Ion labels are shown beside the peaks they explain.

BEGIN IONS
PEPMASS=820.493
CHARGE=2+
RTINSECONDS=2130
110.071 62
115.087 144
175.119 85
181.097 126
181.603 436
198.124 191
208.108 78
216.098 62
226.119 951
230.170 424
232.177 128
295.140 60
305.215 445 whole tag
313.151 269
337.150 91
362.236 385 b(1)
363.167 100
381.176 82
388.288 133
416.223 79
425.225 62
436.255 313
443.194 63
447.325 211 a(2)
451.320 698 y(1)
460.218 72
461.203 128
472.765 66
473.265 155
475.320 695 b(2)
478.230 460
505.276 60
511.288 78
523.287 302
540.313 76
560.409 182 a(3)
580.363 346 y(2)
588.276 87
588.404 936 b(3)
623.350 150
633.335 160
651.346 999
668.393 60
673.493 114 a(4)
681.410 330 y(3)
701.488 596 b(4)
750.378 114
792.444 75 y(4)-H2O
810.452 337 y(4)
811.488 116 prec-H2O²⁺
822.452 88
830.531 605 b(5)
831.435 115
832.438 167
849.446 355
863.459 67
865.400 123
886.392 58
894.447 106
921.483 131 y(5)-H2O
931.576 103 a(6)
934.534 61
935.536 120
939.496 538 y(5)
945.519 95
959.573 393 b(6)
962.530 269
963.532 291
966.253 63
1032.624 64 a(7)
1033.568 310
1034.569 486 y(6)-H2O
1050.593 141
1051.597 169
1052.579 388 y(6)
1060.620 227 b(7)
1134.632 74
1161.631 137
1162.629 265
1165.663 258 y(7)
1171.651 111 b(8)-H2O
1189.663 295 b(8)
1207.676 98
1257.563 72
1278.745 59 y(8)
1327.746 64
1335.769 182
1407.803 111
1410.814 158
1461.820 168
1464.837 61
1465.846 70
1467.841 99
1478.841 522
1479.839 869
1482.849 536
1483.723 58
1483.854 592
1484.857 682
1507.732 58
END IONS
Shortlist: {"(+304.21)-GLLIEETEK(+304.21)": "near certain, 99%"}
Chemical formula: C61[13C]14H128N12[15N]4O23 | Matched intensity: 39% | Bond coverage: 8 of 8 | Measured neutral mass: 1638.971 Da | Termini: one end was not made by the enzyme

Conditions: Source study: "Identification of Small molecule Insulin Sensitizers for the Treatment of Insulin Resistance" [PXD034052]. The analysed material came from Mus musculus. The sample: multiplex: pooled TMTpro-16plex channels of mixed experimental conditions. Proteins were subjected to digestion with trypsin. Note that the data were acquired on Orbitrap Eclipse with HCD fragmentation.